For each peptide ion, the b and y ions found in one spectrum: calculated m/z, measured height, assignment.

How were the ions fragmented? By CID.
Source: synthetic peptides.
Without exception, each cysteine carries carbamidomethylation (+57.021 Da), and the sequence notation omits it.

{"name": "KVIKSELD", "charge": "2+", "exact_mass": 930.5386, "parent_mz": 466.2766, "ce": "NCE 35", "masses": [228.171,247.129,341.255,343.216,376.171,399.758,402.229,556.382,591.298,685.424,704.383,798.508,803.451], "heights": [8.6,14.3,31.4,5.7,5.7,40.0,8.6,5.7,28.6,14.3,100.0,11.4,88.6], "annotation": ["b2","y2","b3","b6++","y3","b7++","y7++","b5","y5","b6","y6","b7","y7"]}

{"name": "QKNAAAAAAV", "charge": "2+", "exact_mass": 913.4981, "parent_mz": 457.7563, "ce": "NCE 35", "masses": [189.123,257.161,260.160,328.180,331.198,363.698,393.727,399.217,402.235,442.241,473.272,513.278,584.315,655.352,658.352,726.389,786.447,797.426], "heights": [15.0,2.0,7.0,7.0,9.0,65.0,3.0,100.0,6.0,4.0,5.0,3.0,7.0,13.0,2.0,26.0,7.0,6.0], "annotation": ["y2","b2","y3","b7++","y4","b8++","y9++","b9++","y5","b4","y6","b5","b6","b7","y8","b8","y9","b9"]}

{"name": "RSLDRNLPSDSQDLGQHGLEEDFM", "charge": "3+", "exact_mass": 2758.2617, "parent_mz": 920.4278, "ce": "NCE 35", "masses": [371.701,428.243,472.251,520.286,577.799,621.315,670.239,685.345,742.395,783.323,799.400,827.911,840.344,855.480,891.940,952.532,960.470,977.403,988.980,1045.522,1110.044,1144.516,1154.591,1162.483,1174.565,1232.078,1275.567,1305.613,1390.594,1605.685], "heights": [3.7,3.7,16.7,1.9,100.0,1.9,1.9,7.4,68.5,25.9,22.2,14.8,3.7,9.3,48.1,3.7,44.4,16.7,13.0,18.5,14.8,18.5,5.6,9.3,5.6,18.5,18.5,3.7,3.7,13.0], "annotation": ["b6++","b7++","b4","b9++","b10++","b11++","y5","b12++","b6","y6","b14++","b15++","y7","b7","b16++","b8","b17++","y8","b18++","b19++","b20++","y20++","b10","y10","b21++","b22++","y11","b23++","y12","y14"]}

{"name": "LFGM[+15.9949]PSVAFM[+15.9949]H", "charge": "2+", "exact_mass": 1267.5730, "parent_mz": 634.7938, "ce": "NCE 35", "masses": [261.160,303.112,318.181,402.689,450.181,465.217,476.207,504.717,521.218,562.269,578.252,620.286,707.318,748.370,804.371,819.407,951.406,966.475,1008.428,1113.511], "heights": [5.6,1.9,14.8,5.6,11.1,31.5,5.6,9.3,20.4,1.9,13.0,14.8,5.6,7.4,100.0,5.6,1.9,1.9,27.8,9.3], "annotation": ["b2","y2","b3","y7++","y3","b4","y8++","y9++","y4","b5","y10++","y5","y6","b7","y7","b8","y8","b9","y9","b10"]}

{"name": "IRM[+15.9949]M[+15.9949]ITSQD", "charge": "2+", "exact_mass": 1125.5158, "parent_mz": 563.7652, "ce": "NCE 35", "masses": [262.103,270.192,349.135,389.701,417.228,433.217,450.183,497.246,677.347,778.395,857.338,865.427], "heights": [13.0,3.0,21.0,6.0,2.0,11.0,28.0,100.0,56.0,53.0,5.0,23.0], "annotation": ["y2","b2","y3","b6++","b3","b7++","y4","b8++","b5","b6","y7","b7"]}

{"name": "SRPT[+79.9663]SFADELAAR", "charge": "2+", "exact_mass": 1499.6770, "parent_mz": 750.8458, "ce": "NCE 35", "masses": [244.140,246.156,317.193,430.277,446.730,471.689,490.246,522.207,536.211,559.320,580.753,592.753,609.239,628.271,629.279,663.790,674.347,707.330,745.384,756.308,827.345,892.452,942.372,979.484,1071.414,1160.498,1184.498,1255.535,1257.551,1326.573], "heights": [17.0,2.0,4.0,17.0,2.0,1.0,1.0,8.0,1.0,68.0,4.0,3.0,3.0,2.0,3.0,3.0,11.0,6.0,3.0,1.0,7.0,20.0,25.0,100.0,7.0,14.0,3.0,2.0,23.0,3.0], "annotation": ["b2","y2","y3","y4","y8++","b8++","y9++","b4","b9++","y5","y10++","b10++","b5","b11++","y11++","b12++","y6","y12++","y7","b6","b7","y8","b8","y9","b9","y10","b10","b11","y11","b12"]}

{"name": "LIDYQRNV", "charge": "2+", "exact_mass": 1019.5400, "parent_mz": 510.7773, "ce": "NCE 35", "masses": [227.175,232.129,340.180,342.202,388.230,395.216,397.693,452.238,454.235,516.289,633.324,679.352,789.425,794.379,903.468,907.463], "heights": [24.0,2.0,1.0,11.0,12.0,5.0,3.0,30.0,7.0,4.0,4.0,15.0,5.0,100.0,3.0,2.0], "annotation": ["b2","y2","y5++","b3","y3","b6++","y6++","b7++","y7++","y4","b5","y5","b6","y6","b7","y7"]}

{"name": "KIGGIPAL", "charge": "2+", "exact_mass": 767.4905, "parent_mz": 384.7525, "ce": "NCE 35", "masses": [132.102,203.139,242.186,283.687,299.208,300.192,319.205,356.229,413.276,469.313,470.297,527.319,566.366,637.403], "heights": [18.0,5.0,4.0,6.0,4.0,95.0,11.0,3.0,2.0,100.0,24.0,6.0,5.0,67.0], "annotation": ["y1","y2","b2","b6++","b3","y3","b7++","b4","y4","b5","y5","y6","b6","b7"]}

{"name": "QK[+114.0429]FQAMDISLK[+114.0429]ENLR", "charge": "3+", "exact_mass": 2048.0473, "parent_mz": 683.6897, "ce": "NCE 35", "masses": [288.203,323.669,359.188,371.204,387.217,402.246,424.708,443.759,482.221,487.275,518.272,531.289,538.763,543.817,582.279,601.330,638.821,666.851,702.369,717.368,759.890,766.398,773.426,824.412,839.933,848.408,881.433,886.510,937.975,961.002,963.435,973.543,1076.519,1086.627,1163.551,1201.654,1276.635], "heights": [11.0,1.0,3.0,4.0,27.0,30.0,7.0,42.0,10.0,72.0,13.0,76.0,8.0,61.0,8.0,37.0,8.0,32.0,11.0,6.0,14.0,21.0,76.0,7.0,31.0,63.0,12.0,37.0,11.0,2.0,20.0,100.0,11.0,5.0,6.0,9.0,6.0], "annotation": ["y2","b4++","b5++","b2","y5++","y3","b6++","y6++","b7++","y7++","b3","y4","b8++","y8++","b9++","y9++","b10++","y10++","y11++","b5","b11++","y12++","y5","b12++","y13++","b6","b13++","y6","b14++","y14++","b7","y7","b8","y8","b9","y9","b10"]}